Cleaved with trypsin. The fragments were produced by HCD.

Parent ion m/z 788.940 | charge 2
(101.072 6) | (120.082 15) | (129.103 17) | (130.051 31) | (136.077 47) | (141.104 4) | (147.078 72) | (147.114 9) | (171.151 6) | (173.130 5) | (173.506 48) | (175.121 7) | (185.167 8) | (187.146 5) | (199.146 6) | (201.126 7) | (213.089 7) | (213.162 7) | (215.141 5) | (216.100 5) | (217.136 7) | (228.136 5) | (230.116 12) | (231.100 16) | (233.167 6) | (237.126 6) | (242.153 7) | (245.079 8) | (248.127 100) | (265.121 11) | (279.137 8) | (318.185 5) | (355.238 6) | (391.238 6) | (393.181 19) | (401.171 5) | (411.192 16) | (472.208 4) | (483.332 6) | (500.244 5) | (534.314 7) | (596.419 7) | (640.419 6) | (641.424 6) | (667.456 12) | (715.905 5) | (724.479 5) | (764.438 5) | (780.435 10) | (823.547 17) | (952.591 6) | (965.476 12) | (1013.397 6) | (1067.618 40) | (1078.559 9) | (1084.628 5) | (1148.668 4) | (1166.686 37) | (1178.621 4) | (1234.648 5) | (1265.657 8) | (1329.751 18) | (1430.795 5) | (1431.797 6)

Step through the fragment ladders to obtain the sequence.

The precursor appears at m/z 788.940 with charge 2+; its neutral mass is 1575.865 Da.

y ions, from the C-terminus, starting at water plus a proton (19.018):
y1 147.078: +128.060 = Q
y2 248.127: +101.049 = T
y3 411.192: +163.065 = Y
Difference between MH+ and the last y ion: 1165.68 = a stretch of undetermined residues

b series from the N-terminal end, starting value H+ (1.007):
b? 483.332: +482.325 = a stretch of undetermined residues
b? 596.419: +113.087 = L/I
b? 667.456: +71.037 = A
b? 724.479: +57.023 = G
b? 823.547: +99.068 = V
b? 952.591: +129.044 = E
b? 1067.618: +115.027 = D
b? 1166.686: +99.068 = V
b? 1329.751: +163.065 = Y
b? 1430.795: +101.044 = T
Last b -> MH+ - H2O (whole peptide): 128.07 = Q

Together the steps give <gap 482.325>LAGVEDVYTQ, with each open stretch written as its mass. L is written for L/I.

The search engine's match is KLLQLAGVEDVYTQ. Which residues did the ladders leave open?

482.325 Da is KLLQ, whose residues add up to 482.322.
Whole peptide: calculated 1575.851 Da, measured 1575.865.

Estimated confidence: 99%
Fragment matches:
101.072	imm Q
130.051	y1-17
136.077	imm Y
147.078	y1
228.136	int AGV
230.116	y2-18
231.100	y2-17
237.126	int YT-28
242.153	int LQ
245.079	int ED
248.127	y2
265.121	int YT
355.238	int LLQ
393.181	y3-18
401.171	int GVED
411.192	y3
483.332	b4
534.314	b10^2+
596.419	b5
667.456	b6
715.905	b13^2+
724.479	b7
823.547	b8
952.591	b9
1067.618	b10
1148.668	b11-18
1166.686	b11
1329.751	b12
1430.795	b13
1431.797	b13 isotope